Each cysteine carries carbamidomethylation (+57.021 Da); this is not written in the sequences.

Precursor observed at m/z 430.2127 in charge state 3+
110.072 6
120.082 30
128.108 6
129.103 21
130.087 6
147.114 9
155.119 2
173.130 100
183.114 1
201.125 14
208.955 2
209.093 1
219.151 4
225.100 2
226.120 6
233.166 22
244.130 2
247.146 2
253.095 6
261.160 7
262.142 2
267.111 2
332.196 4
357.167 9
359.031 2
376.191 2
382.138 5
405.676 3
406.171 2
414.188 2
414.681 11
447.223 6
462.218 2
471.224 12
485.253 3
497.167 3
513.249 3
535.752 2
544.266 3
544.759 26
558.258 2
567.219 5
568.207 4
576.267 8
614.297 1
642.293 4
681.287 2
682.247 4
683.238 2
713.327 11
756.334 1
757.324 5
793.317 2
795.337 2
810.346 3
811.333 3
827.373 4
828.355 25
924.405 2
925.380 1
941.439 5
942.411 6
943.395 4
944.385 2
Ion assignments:
- 147.114: y1
- 261.160: y2
- 332.196: y3
- 447.223: y4
- 576.267: y5
- 713.327: y6
- 357.167: y6++
- 828.355: y7
- 414.681: y7++
- 941.439: y8
- 471.224: y8++
- 544.759: y9++
- 201.125: b2
- 129.103: y1-H2O
- 130.087: y1-NH3
- 244.130: y2-NH3
- 558.258: y5-H2O
- 810.346: y7-H2O
- 811.333: y7-NH3
- 405.676: y7-H2O++
- 406.171: y7-NH3++
- 924.405: y8-NH3
- 462.218: y8-H2O++
- 535.752: y9-H2O++
- 183.114: b2-H2O
- 173.130: a2
- 219.151: int. VF-CO
- 225.100: int. DH-CO
- 247.146: int. VF
- 253.095: int. DH
- 267.111: int. HE
- 376.191: int. FLD
- 382.138: int. DHE
- 497.167: int. DHEN[Deamidated]
- 513.249: int. FLDH
- 110.072: Imm-H
- 120.082: Imm-F
Leading candidate: TVFLDHEN[Deamidated]ANK
ID confidence: very likely, 95%
Modifications: deamidation on N8 | Precursor mass error: +5.2 ppm | Share of listed intensity explained: 78% | Bonds covered: 9 of 10 | Observed mass: 1287.616 Da | Stretches of unproven order: T1-V2

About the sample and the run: Sample organism: Homo sapiens. The peptide ions were fragmented by HCD.